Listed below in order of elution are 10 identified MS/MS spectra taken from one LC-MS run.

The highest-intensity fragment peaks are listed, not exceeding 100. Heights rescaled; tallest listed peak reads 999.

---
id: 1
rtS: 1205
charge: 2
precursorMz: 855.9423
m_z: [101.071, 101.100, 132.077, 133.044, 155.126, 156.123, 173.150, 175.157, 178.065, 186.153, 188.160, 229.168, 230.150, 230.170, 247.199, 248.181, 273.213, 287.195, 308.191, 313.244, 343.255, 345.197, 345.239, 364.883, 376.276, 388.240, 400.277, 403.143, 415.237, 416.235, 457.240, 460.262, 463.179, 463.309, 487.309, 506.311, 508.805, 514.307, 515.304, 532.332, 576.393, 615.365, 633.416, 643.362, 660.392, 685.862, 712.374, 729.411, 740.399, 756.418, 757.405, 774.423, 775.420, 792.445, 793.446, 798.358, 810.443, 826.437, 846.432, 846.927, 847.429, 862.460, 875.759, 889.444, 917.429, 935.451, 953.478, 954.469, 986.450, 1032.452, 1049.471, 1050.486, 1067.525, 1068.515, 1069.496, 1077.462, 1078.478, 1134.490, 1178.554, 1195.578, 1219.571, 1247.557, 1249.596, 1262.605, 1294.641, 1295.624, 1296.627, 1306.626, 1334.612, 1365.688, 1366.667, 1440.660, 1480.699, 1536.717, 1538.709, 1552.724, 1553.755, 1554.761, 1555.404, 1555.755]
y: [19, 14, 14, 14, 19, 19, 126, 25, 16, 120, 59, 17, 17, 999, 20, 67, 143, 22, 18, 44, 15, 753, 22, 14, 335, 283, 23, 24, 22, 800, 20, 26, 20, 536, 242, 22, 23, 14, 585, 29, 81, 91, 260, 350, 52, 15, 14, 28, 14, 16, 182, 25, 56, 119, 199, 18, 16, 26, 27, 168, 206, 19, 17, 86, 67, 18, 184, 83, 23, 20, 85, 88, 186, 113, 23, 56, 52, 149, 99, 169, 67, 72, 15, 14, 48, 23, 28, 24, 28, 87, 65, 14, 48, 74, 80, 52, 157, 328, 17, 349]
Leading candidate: (tmt)-DAVQNC(cam)C(cam)GISK(tmt) with an M+1 precursor
Assignment confidence: confident
Modifications: a TMT 6/10/11-plex tag on the N-terminus, carbamidomethylation on C6, carbamidomethylation on C7 and a TMT 6/10/11-plex tag on K11
Precursor neutral mass: 1709.870 Da (M+1 peak)
Stretches of unproven order: none
What each peak is:
376.276	y1 +K(tmt)
463.309	y2 +S
576.393	y3 +I
633.416	y4 +G
793.446	y5 +C(cam)
953.478	y6 +C(cam)
1067.525	y7 +N
1195.578	y8 +Q
1294.641	y9 +V
1365.688	y10 +A
345.197	b1 +(tmt)-D
416.235	b2 +A
515.304	b3 +V
643.362	b4 +Q
757.405	b5 +N
917.429	b6 +C(cam)
1077.462	b7 +C(cam)
1134.490	b8 +G
1334.612	b10 +IS
1050.486	y7-NH3
1178.554	y8-NH3
388.240	a2
487.309	a3
615.365	a4
729.411	a5
889.444	a6
1049.471	a7
846.432	precursor-H2O²⁺
846.927	precursor-NH3²⁺
403.143	internal QNC(cam)
101.071	immonium Q
133.044	immonium C(cam)
230.170	tag ion
847.429	precursor-NH3²⁺ isotope

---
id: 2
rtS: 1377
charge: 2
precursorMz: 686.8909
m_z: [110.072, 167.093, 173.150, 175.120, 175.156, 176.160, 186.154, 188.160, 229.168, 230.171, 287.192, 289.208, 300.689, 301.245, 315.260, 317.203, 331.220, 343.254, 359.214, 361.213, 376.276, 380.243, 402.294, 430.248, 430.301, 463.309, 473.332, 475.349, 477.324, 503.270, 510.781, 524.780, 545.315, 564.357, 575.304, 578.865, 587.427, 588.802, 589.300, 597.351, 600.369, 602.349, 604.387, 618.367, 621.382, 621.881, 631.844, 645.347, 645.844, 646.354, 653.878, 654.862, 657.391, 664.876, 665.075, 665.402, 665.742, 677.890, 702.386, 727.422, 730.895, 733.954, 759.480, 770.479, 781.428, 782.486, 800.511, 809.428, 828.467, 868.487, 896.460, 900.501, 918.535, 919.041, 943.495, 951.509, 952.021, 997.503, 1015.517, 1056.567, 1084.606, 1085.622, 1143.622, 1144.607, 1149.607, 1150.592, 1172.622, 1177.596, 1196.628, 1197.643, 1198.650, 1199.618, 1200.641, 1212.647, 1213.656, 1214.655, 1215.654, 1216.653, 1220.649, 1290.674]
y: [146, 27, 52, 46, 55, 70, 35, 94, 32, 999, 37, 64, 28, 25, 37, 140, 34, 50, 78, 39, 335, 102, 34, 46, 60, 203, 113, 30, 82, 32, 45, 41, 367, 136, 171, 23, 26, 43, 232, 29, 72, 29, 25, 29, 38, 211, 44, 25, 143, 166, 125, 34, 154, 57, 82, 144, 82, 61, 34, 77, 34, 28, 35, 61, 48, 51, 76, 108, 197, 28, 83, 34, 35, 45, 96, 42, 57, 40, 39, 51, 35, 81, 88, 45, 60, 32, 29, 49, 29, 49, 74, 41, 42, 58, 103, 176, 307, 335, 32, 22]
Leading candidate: (tmt)-SLDTYSTK(tmt)
Assignment confidence: confident
Modifications: a TMT 6/10/11-plex tag on the N-terminus and a TMT 6/10/11-plex tag on K8
Precursor neutral mass: 1371.767 Da
Stretches of unproven order: none
What each peak is:
376.276	y1 +K(tmt)
477.324	y2 +T
564.357	y3 +S
727.422	y4 +Y
828.467	y5 +T
943.495	y6 +D
317.203	b1 +(tmt)-S
545.315	b3 +LD
809.428	b5 +TY
896.460	b6 +S
997.503	b7 +T
289.208	a1
402.294	a2
781.428	a5
677.890	precursor-H2O²⁺
230.171	tag ion

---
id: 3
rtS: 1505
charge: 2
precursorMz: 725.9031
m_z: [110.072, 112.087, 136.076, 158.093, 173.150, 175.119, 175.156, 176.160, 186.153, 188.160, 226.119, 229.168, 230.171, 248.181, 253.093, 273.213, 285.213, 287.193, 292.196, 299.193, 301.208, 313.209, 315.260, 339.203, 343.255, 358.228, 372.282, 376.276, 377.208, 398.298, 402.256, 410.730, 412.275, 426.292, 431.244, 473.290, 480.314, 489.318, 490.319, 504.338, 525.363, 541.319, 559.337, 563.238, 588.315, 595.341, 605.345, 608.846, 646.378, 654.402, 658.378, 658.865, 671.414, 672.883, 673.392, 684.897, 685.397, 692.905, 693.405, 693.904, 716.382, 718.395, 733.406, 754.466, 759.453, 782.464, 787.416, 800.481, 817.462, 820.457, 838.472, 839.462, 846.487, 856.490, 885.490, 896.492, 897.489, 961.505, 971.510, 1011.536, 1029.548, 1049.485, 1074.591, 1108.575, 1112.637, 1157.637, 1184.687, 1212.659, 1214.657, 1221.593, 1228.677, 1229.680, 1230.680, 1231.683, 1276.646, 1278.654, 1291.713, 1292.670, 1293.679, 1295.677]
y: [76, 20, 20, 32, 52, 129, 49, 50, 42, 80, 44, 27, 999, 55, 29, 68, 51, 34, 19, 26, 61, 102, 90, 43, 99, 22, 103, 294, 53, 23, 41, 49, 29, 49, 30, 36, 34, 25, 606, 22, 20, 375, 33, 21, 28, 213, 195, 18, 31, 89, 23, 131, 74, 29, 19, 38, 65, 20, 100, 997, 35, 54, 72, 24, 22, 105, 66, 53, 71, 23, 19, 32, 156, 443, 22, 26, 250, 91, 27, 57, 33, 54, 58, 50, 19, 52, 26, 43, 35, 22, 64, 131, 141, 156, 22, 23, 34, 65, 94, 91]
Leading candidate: (tmt)-M(ox)LDLQN(deam)NK(tmt)
Assignment confidence: confident
Modifications: a TMT 6/10/11-plex tag on the N-terminus, oxidation on M1, deamidation on N6 and a TMT 6/10/11-plex tag on K8
Precursor neutral mass: 1449.792 Da
Stretches of unproven order: L2-D3
What each peak is:
376.276	y1 +K(tmt)
490.319	y2 +N
605.345	y3 +N(deam)
733.406	y4 +Q
846.487	y5 +L
1074.591	y7 +LD
377.208	b1 +(tmt)-M(ox)
718.395	b4 +LDL
473.290	y2-NH3
588.315	y3-NH3
716.382	y4-NH3
426.292	b2-CH4SO
541.319	b3-CH4SO
654.402	b4-CH4SO
782.464	b5-CH4SO
897.489	b6-CH4SO
1011.536	b7-CH4SO
693.904	precursor-CH4SO²⁺
230.171	tag ion

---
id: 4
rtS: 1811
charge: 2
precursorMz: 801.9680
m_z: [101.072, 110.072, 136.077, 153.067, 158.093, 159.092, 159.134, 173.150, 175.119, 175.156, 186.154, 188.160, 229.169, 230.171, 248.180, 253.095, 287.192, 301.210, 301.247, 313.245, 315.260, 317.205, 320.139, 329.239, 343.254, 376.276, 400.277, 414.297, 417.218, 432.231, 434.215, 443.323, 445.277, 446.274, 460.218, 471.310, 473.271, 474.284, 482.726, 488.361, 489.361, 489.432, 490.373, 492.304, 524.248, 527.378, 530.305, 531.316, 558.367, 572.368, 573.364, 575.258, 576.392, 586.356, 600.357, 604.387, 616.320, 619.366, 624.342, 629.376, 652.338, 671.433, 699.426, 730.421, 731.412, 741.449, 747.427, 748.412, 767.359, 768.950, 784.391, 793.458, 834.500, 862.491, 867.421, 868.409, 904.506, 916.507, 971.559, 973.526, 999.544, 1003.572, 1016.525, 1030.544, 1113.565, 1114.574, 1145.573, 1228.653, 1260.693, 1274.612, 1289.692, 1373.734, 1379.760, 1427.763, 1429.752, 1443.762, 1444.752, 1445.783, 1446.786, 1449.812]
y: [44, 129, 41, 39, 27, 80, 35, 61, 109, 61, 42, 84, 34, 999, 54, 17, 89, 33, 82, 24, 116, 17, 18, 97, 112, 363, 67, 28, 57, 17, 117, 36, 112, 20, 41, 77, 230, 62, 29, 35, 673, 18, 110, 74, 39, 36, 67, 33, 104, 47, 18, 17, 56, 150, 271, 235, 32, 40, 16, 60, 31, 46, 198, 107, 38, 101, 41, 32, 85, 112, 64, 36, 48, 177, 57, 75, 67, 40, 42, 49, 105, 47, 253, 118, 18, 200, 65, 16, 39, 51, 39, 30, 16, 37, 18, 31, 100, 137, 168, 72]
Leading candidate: (tmt)-IGAEVYHN(deam)LK(tmt)
Assignment confidence: confident
Modifications: a TMT 6/10/11-plex tag on the N-terminus, deamidation on N8 and a TMT 6/10/11-plex tag on K10
Precursor neutral mass: 1601.921 Da
Stretches of unproven order: none
What each peak is:
376.276	y1 +K(tmt)
489.361	y2 +L
604.387	y3 +N(deam)
741.449	y4 +H
904.506	y5 +Y
1003.572	y6 +V
1260.693	y9 +GAE
343.254	b1 +(tmt)-I
400.277	b2 +G
471.310	b3 +A
600.357	b4 +E
699.426	b5 +V
862.491	b6 +Y
999.544	b7 +H
1114.574	b8 +N(deam)
315.260	a1
443.323	a3
671.433	a5
971.559	a7
793.458	precursor-NH3²⁺
110.072	immonium H
136.077	immonium Y
230.171	tag ion

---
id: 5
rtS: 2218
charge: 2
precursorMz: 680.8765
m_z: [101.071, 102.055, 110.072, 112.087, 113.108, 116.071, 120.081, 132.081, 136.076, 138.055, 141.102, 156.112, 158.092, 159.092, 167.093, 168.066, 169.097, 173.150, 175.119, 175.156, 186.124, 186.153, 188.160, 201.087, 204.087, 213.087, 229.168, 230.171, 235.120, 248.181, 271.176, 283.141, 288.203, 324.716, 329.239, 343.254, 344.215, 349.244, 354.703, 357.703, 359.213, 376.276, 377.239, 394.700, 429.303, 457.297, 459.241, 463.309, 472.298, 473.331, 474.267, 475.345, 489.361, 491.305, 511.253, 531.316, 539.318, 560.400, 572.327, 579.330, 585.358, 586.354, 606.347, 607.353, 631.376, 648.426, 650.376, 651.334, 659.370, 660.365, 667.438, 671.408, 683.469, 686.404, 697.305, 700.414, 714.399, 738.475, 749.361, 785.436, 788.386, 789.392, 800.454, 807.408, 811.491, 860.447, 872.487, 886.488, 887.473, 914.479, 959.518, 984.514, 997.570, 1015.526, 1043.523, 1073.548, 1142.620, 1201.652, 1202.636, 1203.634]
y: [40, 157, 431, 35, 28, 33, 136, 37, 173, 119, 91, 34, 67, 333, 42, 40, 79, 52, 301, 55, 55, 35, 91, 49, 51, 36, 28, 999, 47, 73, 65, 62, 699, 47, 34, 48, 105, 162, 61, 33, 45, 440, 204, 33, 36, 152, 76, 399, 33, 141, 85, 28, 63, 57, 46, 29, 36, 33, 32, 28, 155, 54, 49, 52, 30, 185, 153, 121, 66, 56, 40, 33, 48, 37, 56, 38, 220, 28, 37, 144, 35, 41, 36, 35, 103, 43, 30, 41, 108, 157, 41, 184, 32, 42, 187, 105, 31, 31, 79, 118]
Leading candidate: (tmt)-FPGQLN(deam)ADLR
Assignment confidence: probable
Modifications: a TMT 6/10/11-plex tag on the N-terminus and deamidation on N6
Precursor neutral mass: 1359.738 Da
Stretches of unproven order: P2-G3, L5-N6, A7-D8
What each peak is:
175.119	y1 +R
288.203	y2 +L
474.267	y4 +AD
984.514	y9
377.239	b1 +(tmt)-F
531.316	b3 +PG
659.370	b4 +Q
887.473	b6 +LN(deam)
1073.548	b8 +AD
158.092	y1-NH3
271.176	y2-NH3
349.244	a1
631.376	a4
283.141	internal PGQ
511.253	internal PGQLN(deam)
101.071	immonium Q
112.087	immonium R-NH3
120.081	immonium F
230.171	tag ion

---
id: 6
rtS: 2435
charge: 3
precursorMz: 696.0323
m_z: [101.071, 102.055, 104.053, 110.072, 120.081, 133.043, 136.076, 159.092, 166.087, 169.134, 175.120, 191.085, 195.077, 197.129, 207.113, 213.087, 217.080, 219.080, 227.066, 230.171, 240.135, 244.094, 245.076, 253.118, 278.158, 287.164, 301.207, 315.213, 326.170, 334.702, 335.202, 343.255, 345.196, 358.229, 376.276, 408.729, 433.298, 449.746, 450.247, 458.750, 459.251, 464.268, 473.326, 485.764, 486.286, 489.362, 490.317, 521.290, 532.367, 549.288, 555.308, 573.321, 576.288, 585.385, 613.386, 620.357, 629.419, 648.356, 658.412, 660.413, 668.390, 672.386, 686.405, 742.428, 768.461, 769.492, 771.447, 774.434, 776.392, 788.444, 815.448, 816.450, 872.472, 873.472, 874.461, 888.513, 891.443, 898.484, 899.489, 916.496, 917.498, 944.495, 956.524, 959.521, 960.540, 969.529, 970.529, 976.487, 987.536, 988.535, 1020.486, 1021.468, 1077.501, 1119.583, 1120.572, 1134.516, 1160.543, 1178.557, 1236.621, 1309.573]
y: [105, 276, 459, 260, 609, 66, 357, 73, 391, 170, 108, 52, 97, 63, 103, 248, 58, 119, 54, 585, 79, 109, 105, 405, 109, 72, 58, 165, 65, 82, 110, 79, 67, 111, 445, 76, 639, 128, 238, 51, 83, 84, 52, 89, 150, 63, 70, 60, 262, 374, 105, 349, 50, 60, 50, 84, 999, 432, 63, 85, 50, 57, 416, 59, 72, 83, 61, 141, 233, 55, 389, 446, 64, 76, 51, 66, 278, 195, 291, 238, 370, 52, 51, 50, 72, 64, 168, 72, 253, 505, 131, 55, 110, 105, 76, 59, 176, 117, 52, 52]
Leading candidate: (tmt)-DGFVQDEGTMFPVGK(tmt) with an M+1 precursor
Assignment confidence: confident
Modifications: a TMT 6/10/11-plex tag on the N-terminus and a TMT 6/10/11-plex tag on K15
Precursor neutral mass: 2085.075 Da (M+1 peak)
Stretches of unproven order: G2-F3, Q5-D6, M10-F11
What each peak is:
376.276	y1 +K(tmt)
433.298	y2 +G
532.367	y3 +V
629.419	y4 +P
315.213	y4²⁺
345.196	b1 +(tmt)-D
549.288	b3 +GF
648.356	b4 +V
891.443	b6 +QD
1020.486	b7 +E
1077.501	b8 +G
1178.557	b9 +T
1160.543	b9-H2O
521.290	a3
101.071	immonium Q
102.055	immonium E
104.053	immonium M
120.081	immonium F
230.171	tag ion

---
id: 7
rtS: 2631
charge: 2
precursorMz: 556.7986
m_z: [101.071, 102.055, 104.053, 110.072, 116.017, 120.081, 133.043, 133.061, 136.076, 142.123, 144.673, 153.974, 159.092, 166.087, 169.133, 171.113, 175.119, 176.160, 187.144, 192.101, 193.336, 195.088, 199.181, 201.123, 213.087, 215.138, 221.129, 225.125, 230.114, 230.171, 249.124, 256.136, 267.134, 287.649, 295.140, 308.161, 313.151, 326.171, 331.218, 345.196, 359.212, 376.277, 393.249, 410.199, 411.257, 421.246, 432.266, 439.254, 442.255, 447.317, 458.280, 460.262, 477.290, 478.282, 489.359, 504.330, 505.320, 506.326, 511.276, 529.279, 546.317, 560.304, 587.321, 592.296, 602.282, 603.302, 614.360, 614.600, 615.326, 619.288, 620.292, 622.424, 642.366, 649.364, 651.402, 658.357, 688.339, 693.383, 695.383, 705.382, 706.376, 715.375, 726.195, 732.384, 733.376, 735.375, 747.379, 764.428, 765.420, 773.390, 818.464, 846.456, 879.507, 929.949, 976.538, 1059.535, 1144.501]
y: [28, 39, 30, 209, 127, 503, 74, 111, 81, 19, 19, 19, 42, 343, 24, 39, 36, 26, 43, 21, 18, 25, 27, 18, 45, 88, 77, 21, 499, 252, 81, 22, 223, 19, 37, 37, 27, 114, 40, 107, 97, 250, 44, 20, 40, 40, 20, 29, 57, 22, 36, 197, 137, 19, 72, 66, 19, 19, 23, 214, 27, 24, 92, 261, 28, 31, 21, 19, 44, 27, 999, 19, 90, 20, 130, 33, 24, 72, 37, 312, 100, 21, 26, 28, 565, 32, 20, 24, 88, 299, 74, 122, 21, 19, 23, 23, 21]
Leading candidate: (tmt)-ETC(cam)LITF
Assignment confidence: confident
Modifications: a TMT 6/10/11-plex tag on the N-terminus and carbamidomethylation on C3
Precursor neutral mass: 1111.583 Da
Stretches of unproven order: none
What each peak is:
166.087	y1 +F
267.134	y2 +T
359.212	b1 +(tmt)-E
460.262	b2 +T
620.292	b3 +C(cam)
733.376	b4 +L
846.456	b5 +I
249.124	y2-H2O
442.255	b2-H2O
602.282	b3-H2O
331.218	a1
432.266	a2
592.296	a3
705.382	a4
818.464	a5
187.144	internal IT-CO
215.138	internal IT
102.055	immonium E
120.081	immonium F
133.043	immonium C(cam)
230.171	tag ion

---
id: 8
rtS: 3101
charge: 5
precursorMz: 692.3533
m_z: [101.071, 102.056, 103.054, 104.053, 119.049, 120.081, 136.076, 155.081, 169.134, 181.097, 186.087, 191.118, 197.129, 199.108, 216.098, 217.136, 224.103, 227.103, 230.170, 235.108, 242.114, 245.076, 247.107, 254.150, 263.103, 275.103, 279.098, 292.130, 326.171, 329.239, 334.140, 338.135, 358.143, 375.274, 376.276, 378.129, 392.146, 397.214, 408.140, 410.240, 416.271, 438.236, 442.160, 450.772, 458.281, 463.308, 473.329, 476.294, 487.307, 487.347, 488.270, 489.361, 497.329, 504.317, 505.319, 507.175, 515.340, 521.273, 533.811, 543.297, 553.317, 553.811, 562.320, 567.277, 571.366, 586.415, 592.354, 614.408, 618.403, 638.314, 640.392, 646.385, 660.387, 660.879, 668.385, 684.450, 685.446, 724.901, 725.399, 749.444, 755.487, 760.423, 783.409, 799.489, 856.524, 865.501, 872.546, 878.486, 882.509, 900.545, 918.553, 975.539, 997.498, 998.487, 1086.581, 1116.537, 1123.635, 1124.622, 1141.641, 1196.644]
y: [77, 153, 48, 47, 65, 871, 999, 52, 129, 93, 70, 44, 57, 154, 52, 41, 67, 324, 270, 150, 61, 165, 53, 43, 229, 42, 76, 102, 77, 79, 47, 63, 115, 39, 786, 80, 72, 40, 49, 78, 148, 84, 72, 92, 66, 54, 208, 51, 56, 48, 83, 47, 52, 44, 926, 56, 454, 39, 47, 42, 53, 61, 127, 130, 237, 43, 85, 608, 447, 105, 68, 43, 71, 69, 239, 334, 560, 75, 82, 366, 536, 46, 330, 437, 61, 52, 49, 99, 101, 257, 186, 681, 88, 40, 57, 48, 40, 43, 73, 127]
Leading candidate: (tmt)-VSVVANTPSGPVEAFDFDEYQPEMLEK(tmt) with an M+1 precursor
Assignment confidence: confident
Modifications: a TMT 6/10/11-plex tag on the N-terminus and a TMT 6/10/11-plex tag on K27
Precursor neutral mass: 3456.730 Da (M+1 peak)
Stretches of unproven order: T7-G10, P11-Q21
What each peak is:
376.276	y1 +K(tmt)
505.319	y2 +E
618.403	y3 +L
749.444	y4 +M
878.486	y5 +E
975.539	y6 +P
488.270	y6²⁺
329.239	b1 +(tmt)-V
416.271	b2 +S
515.340	b3 +V
614.408	b4 +V
685.446	b5 +A
799.489	b6 +N
1141.641	b10
487.307	y2-H2O
1086.581	y7-NH3
543.297	y7-H2O²⁺
497.329	b3-H2O
1123.635	b10-H2O
1124.622	b10-NH3
487.347	a3
586.415	a4
155.081	internal GP
169.134	internal PV-CO
181.097	internal TP-H2O
186.087	internal AN
197.129	internal PV
199.108	internal TP
216.098	internal NT
224.103	internal PSG-H2O
227.103	internal PE
235.108	internal FD-CO
242.114	internal PSG
245.076	internal DE
254.150	internal GPV
263.103	internal FD
292.130	internal YQ
326.171	internal PVE
334.140	internal AFD
358.143	internal PEM
378.129	internal DFD
392.146	internal FDE
408.140	internal DEY
438.236	internal PSGPV
507.175	internal DFDE
567.277	internal PSGPVE
101.071	immonium Q
102.056	immonium E
104.053	immonium M
120.081	immonium F
136.076	immonium Y
230.170	tag ion

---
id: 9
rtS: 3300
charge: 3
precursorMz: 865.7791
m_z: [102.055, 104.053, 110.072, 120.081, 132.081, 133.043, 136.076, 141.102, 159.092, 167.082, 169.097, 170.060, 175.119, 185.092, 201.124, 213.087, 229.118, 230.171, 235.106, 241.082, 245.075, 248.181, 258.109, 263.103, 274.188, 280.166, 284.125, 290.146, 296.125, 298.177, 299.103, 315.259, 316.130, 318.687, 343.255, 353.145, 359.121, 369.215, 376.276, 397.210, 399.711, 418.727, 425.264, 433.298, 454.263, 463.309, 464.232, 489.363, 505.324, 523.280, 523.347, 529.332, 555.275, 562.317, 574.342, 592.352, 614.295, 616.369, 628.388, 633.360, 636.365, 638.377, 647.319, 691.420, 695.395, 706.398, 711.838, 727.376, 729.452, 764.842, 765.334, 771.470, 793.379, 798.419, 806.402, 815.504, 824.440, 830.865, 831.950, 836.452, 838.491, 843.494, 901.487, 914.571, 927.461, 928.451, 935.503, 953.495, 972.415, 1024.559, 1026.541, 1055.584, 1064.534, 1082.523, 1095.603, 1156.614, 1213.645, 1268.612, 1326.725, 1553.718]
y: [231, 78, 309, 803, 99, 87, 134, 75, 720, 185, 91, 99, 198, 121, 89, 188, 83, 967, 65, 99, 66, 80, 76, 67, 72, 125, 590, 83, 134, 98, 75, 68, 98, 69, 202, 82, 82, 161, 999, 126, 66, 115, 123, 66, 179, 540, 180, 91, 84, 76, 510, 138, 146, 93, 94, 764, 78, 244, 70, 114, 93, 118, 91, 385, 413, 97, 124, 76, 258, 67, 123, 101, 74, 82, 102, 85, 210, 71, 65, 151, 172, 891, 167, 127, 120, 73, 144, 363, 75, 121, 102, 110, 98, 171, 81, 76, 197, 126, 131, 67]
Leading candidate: (tmt)-LWSLNPDTGLWEEEGDFK(tmt) with an M+1 precursor
Assignment confidence: confident
Modifications: a TMT 6/10/11-plex tag on the N-terminus and a TMT 6/10/11-plex tag on K18
Precursor neutral mass: 2594.315 Da (M+1 peak)
Stretches of unproven order: P6-D7
What each peak is:
376.276	y1 +K(tmt)
523.347	y2 +F
638.377	y3 +D
695.395	y4 +G
824.440	y5 +E
1082.523	y7 +EE
1268.612	y8 +W
343.255	b1 +(tmt)-L
529.332	b2 +W
616.369	b3 +S
729.452	b4 +L
843.494	b5 +N
1055.584	b7 +PD
1156.614	b8 +T
1213.645	b9 +G
1326.725	b10 +L
315.259	a1
815.504	a5
102.055	immonium E
120.081	immonium F
159.092	immonium W
230.171	tag ion

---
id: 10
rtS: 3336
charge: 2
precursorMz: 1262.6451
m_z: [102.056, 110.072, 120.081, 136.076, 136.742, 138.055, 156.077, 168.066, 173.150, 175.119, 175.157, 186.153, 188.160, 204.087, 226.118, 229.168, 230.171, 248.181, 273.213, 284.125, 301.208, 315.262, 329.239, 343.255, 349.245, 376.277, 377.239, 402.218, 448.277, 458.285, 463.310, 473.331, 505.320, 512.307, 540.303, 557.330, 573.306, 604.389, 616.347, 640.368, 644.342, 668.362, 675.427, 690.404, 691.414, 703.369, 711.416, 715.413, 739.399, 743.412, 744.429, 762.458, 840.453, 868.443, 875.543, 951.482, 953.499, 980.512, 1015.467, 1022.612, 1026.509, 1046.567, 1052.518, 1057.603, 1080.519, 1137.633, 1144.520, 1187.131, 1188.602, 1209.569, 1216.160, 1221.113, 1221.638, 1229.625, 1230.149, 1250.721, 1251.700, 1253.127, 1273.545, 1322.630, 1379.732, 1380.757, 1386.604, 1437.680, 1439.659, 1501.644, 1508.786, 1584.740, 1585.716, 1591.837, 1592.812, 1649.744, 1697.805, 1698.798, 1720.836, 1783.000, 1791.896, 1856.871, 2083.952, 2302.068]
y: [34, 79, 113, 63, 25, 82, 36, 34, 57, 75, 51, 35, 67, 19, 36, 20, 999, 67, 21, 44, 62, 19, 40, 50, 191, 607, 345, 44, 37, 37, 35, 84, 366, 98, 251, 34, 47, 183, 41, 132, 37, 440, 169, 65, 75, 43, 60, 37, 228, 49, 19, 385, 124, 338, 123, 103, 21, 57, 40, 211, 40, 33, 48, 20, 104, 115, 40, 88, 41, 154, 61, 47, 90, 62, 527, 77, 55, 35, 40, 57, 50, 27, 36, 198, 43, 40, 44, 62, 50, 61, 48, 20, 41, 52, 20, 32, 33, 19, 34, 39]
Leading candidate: (tmt)-FYQAEM(ox)EELDFISAVEK(tmt) with an M+1 precursor
Assignment confidence: confident
Modifications: a TMT 6/10/11-plex tag on the N-terminus, oxidation on M6 and a TMT 6/10/11-plex tag on K17
Precursor neutral mass: 2523.276 Da (M+1 peak)
Stretches of unproven order: M6-E7
What each peak is:
376.277	y1 +K(tmt)
505.320	y2 +E
604.389	y3 +V
675.427	y4 +A
762.458	y5 +S
875.543	y6 +I
1022.612	y7 +F
1137.633	y8 +D
1250.721	y9 +L
377.239	b1 +(tmt)-F
540.303	b2 +Y
668.362	b3 +Q
739.399	b4 +A
868.443	b5 +E
1144.520	b7 +M(ox)E
1591.837	y12-CH4SO
951.482	b6-CH4SO
1080.519	b7-CH4SO
1209.569	b8-CH4SO
1437.680	b10-CH4SO
1584.740	b11-CH4SO
349.245	a1
512.307	a2
640.368	a3
840.453	a5
1230.149	precursor-CH4SO²⁺
1253.127	precursor-H2O²⁺
102.056	immonium E
120.081	immonium F
136.076	immonium Y
230.171	tag ion

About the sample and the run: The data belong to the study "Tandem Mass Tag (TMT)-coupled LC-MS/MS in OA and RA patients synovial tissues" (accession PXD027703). This sample is of Homo sapiens origin. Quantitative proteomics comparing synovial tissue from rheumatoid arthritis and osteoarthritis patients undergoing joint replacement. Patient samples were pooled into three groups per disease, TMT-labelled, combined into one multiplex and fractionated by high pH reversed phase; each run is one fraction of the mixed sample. Digestion protease: trypsin. These are HCD spectra acquired on Q Exactive.